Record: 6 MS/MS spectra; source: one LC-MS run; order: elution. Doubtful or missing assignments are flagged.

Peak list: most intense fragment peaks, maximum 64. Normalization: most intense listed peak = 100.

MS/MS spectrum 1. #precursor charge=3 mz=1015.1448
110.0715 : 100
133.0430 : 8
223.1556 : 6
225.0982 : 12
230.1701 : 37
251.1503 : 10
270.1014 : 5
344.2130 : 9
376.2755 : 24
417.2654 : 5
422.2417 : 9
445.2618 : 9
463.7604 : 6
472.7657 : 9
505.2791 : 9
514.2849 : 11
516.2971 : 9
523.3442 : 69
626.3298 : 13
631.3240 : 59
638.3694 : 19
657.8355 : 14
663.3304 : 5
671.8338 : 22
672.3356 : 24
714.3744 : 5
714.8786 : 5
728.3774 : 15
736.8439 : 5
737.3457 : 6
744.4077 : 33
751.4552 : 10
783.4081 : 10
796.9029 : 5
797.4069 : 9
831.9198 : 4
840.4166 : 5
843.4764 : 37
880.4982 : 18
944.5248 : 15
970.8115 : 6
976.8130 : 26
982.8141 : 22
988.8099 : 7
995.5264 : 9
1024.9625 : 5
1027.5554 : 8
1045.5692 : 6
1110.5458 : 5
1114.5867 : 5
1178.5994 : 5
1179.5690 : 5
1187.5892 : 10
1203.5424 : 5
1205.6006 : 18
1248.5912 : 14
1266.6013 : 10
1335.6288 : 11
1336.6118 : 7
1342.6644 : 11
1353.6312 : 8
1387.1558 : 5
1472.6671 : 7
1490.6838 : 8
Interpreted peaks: 110.07 imm(H), 133.04 imm(C(cam)), 223.16 int(HI-CO), 225.10 int(HS), 230.17 intact tag, 251.15 int(HI), 344.21 b1, 376.28 y1, 417.27 a2, 445.26 b2, 516.30 b3, 523.34 y2, 631.32 b4, 638.37 y3, 671.83 b10++, 672.34 b10++ isotope, 728.38 b11++, 744.41 b5, 751.46 y4, 796.90 b12++, 797.41 b12++ isotope, 840.42 b13++, 843.48 b6, 880.50 y5, 944.52 b7, 995.53 y6, 1027.56 b8-H2O, 1045.57 b8, 1110.55 y7, 1179.57 y8-H3PO4, 1187.59 b9-H2O, 1205.60 b9, 1266.60 y9-H3PO4, 1342.66 b10, 1353.63 y10-H3PO4, 1490.68 y11-H3PO4
Assignment: [+229.1629]-NTADLVTTC[+57.0215]HIHSSS[+79.9663]DDEIDFK[+229.1629] (prob. 0.75); [+229.1629]-NTADLVTTC[+57.0215]HIHSS[+79.9663]SDDEIDFK[+229.1629] (prob. 0.20)
Too few site-determining ions to place the modification firmly.

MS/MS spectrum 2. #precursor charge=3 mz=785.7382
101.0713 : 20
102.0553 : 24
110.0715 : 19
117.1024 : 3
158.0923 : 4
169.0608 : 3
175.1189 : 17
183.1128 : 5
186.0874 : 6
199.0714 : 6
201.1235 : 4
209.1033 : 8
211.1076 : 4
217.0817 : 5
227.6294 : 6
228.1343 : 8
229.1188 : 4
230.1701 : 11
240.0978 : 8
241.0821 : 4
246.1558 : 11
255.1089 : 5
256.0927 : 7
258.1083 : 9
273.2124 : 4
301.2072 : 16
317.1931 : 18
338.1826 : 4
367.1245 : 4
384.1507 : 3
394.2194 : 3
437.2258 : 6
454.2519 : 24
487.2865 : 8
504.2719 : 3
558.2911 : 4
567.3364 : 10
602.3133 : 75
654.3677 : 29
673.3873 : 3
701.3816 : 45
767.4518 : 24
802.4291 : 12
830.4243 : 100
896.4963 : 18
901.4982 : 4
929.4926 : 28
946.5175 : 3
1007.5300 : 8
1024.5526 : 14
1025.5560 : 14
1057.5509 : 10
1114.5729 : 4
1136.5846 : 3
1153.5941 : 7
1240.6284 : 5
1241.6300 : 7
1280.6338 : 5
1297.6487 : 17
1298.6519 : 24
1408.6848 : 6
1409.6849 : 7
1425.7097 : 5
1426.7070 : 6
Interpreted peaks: 101.07 imm(Q), 102.06 imm(E), 110.07 imm(H), 158.09 y1-NH3, 175.12 y1, 183.11 int(LS-H2O), 186.09 int(QG), 199.07 int(SE-H2O), 201.12 int(LS), 209.10 int(HA), 211.11 int(VE-H2O), 217.08 int(SE), 227.63 y4++, 228.13 int(VQ), 229.12 int(VE), 230.17 intact tag, 240.10 int(EQ-H2O), 246.16 y2, 258.11 int(EQ), 273.21 a1, 301.21 b1, 317.19 y3, 338.18 int(SLH), 437.23 y4-NH3, 454.25 y4, 487.29 b2, 504.27 y9-NH3++, 567.34 y5, 602.31 b3, 654.37 y6, 673.39 a4, 701.38 b4, 767.45 y7, 802.43 a5, 830.42 b5, 896.50 y8, 901.50 a6, 929.49 b6, 1007.53 y9-NH3, 1024.55 y9, 1025.56 y9 isotope, 1057.55 b7, 1114.57 b8, 1153.59 y10, 1240.63 y11, 1241.63 y11 isotope, 1280.63 y12-NH3, 1297.65 y12, 1298.65 y12 isotope, 1408.68 y13-NH3, 1409.68 y13-NH3 isotope, 1425.71 y13, 1426.71 y13 isotope
Assignment: [+229.1629]-AWDVEVQGSEQELSLHAAR isolated at M+1 (prob. 0.99)

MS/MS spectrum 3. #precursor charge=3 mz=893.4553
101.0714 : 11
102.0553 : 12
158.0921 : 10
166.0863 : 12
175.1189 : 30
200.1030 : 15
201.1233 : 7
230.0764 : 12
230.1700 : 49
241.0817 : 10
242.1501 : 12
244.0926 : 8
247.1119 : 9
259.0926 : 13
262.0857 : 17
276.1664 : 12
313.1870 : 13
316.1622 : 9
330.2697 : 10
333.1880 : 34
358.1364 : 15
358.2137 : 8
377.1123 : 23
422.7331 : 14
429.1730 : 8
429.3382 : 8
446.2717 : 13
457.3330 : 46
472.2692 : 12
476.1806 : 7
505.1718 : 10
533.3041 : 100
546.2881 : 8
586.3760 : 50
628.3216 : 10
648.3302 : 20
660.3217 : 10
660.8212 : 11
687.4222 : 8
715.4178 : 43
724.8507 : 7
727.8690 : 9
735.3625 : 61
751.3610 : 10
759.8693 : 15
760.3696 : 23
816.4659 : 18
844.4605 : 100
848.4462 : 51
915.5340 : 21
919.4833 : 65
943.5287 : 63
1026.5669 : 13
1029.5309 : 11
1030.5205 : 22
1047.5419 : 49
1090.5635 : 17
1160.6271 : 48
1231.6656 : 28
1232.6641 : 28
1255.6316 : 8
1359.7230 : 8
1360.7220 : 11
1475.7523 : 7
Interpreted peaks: 101.07 imm(Q), 102.06 imm(E), 158.09 y1-NH3, 175.12 y1, 200.10 int(QA), 201.12 int(LS), 230.08 int(ND), 230.17 intact tag, 241.08 int(EE-H2O), 242.15 int(LQ), 244.09 int(DQ), 247.11 int(VM[+15.9949]), 259.09 int(EE), 262.09 int(M[+15.9949]N), 276.17 y2, 313.19 int(QAL), 316.16 y3-NH3, 330.27 a1, 333.19 y3, 358.14 int(NDQ), 358.21 b4++, 377.11 int(M[+15.9949]ND), 422.73 b5++, 429.17 int(NDQA), 429.34 a2, 446.27 y4, 457.33 b2, 472.27 b6++, 476.18 int(VM[+15.9949]ND), 505.17 int(M[+15.9949]NDQ), 533.30 y5, 586.38 b3, 648.33 y6, 660.32 b9++, 660.82 b9++ isotope, 687.42 a4, 715.42 b4, 735.36 y7, 751.36 b11-NH3++, 759.87 b11++, 760.37 b11++ isotope, 816.47 a5, 844.46 b5, 848.45 y8, 915.53 a6, 919.48 y9, 943.53 b6, 1026.57 b7-CH4SO, 1029.53 y10-H2O, 1030.52 y10-NH3, 1047.54 y10, 1090.56 b7, 1160.63 y11, 1231.67 y12, 1232.66 y12 isotope, 1255.63 b9-CH4SO, 1359.72 y13, 1360.72 y13 isotope
Assignment: K[+229.1629]VEEEVM[+15.9949]NDQALQALSDSLGTR (prob. 0.98)

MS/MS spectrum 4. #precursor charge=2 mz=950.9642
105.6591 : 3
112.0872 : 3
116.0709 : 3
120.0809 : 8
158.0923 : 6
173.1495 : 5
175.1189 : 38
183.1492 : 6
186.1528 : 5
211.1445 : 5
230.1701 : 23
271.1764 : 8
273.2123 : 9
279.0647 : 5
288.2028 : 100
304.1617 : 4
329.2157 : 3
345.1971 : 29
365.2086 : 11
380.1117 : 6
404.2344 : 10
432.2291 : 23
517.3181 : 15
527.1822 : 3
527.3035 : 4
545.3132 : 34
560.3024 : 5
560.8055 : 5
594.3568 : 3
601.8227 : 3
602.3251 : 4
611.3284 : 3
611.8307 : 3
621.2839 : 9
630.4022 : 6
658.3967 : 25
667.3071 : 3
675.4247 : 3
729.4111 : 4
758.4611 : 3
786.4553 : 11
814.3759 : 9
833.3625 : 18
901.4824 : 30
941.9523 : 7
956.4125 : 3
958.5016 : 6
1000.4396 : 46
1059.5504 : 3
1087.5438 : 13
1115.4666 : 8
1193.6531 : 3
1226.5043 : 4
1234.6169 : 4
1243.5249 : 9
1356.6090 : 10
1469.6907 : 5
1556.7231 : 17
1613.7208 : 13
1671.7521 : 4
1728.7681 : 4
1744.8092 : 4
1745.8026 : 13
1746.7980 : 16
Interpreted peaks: 112.09 imm(R-NH3), 120.08 imm(F), 158.09 y1-NH3, 175.12 y1, 230.17 intact tag, 271.18 y2-NH3, 279.06 int(M[+31.9898]D), 288.20 y2, 345.20 b1, 380.11 int(TM[+31.9898]D), 404.23 a2, 432.23 b2, 517.32 a3, 527.18 int(FTM[+31.9898]D), 527.30 b3-H2O, 545.31 b3, 630.40 a4, 658.40 b4, 667.31 y5, 758.46 a5, 786.46 b5, 814.38 y6, 901.48 b6, 941.95 p-H2O++, 958.50 b7, 1000.44 y8, 1059.55 a8, 1087.54 b8, 1115.47 y9, 1226.50 y10-NH3, 1234.62 b9, 1243.52 y10, 1356.61 y11, 1469.69 y12, 1556.72 y13, 1613.72 b12
Assignment: [+229.1629]-DSLLQDGEFTM[+31.9898]DLR (prob. 0.85); none of these (prob. 0.15)

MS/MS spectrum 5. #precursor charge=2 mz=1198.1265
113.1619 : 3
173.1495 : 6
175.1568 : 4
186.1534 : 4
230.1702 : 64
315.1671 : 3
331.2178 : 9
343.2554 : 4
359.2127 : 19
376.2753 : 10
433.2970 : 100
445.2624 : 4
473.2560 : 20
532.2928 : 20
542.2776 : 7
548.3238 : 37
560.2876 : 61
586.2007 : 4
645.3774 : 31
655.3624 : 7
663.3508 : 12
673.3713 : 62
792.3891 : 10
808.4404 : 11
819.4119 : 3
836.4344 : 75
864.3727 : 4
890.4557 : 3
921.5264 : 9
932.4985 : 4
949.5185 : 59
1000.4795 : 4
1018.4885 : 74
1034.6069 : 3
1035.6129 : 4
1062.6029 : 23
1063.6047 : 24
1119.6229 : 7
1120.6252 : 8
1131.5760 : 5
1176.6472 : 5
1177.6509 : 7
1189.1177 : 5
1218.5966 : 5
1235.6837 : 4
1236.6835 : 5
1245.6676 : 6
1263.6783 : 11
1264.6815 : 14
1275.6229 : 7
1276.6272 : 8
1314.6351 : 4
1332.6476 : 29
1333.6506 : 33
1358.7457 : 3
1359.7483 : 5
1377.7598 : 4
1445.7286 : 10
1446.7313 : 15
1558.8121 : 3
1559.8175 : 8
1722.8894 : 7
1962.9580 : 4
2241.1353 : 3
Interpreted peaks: 230.17 intact tag, 315.17 int(NSI), 331.22 a1, 359.21 b1, 376.28 y1, 433.30 y2, 445.26 a2, 473.26 b2, 532.29 a3, 542.28 b3-H2O, 548.32 y3, 560.29 b3, 586.20 int(PEEDD), 645.38 a4, 655.36 b4-H2O, 663.35 y4, 673.37 b4, 792.39 y5, 808.44 a5, 819.41 b5-NH3, 836.43 b5, 921.53 a6, 932.50 b6-NH3, 949.52 b6, 1000.48 y7-H2O, 1018.49 y7, 1034.61 a7, 1035.61 a7 isotope, 1062.60 b7, 1063.60 b7 isotope, 1119.62 b8, 1120.63 b8 isotope, 1131.58 y8, 1176.65 b9, 1177.65 b9 isotope, 1189.12 p-NH3++, 1218.60 y9, 1235.68 a10, 1236.68 a10 isotope, 1245.67 b10-H2O, 1263.68 b10, 1264.68 b10 isotope, 1275.62 y10, 1276.63 y10 isotope, 1314.64 y11-H2O, 1332.65 y11, 1333.65 y11 isotope, 1358.75 b11-H2O, 1359.75 b11-H2O isotope, 1445.73 y12, 1446.73 y12 isotope, 1558.81 y13, 1559.82 y13 isotope
Assignment: [+229.1629]-ENSIYLIGGSIPEEDDGK[+229.1629] isolated at M+1 (prob. 0.99)

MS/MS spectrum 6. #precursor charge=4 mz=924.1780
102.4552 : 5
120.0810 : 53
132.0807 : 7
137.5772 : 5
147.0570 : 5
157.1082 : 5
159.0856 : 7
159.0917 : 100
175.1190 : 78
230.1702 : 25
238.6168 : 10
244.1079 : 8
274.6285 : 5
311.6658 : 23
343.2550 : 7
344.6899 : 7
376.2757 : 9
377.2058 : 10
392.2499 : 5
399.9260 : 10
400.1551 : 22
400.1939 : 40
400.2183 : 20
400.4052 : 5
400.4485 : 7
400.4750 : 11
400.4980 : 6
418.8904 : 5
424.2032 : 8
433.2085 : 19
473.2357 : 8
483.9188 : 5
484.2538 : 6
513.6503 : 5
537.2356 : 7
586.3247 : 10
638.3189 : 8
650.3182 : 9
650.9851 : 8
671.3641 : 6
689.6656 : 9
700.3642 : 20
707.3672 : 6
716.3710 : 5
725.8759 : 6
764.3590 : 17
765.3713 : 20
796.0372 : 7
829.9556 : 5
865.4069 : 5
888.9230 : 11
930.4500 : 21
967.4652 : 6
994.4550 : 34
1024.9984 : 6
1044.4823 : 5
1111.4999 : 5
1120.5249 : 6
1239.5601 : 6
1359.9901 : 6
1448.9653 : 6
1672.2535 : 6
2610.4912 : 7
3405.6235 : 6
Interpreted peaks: 120.08 imm(F), 157.11 y1-H2O, 159.09 imm(W), 175.12 y1, 230.17 intact tag, 244.11 int(WG), 344.69 y5++, 377.21 b1, 473.24 b2-CH4SO, 483.92 y11+++, 484.25 y11+++ isotope, 537.24 b2, 586.32 b3-CH4SO, 650.32 b3, 650.99 y16+++, 700.36 b4-CH4SO, 716.37 y11-H2O++, 764.36 b4, 865.41 b5, 930.45 b6-CH4SO, 967.47 y16-NH3++, 994.46 b6
Assignment: [+229.1629]-M[+15.9949]C[+57.0215]INTEWGAFGDDGSLEDIRTEFDRELDR isolated at M+1 (prob. 0.90)

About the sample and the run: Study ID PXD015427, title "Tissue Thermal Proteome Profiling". Sample origin: Rattus norvegicus. Heated tissue or blood lysates processed with modified SP3, trypsin digestion, TMT10 labelling; shotgun LC-MS/MS on Q Exactive and Orbitrap Fusion Lumos. Digestion protease: trypsin. The fragmentation method was HCD.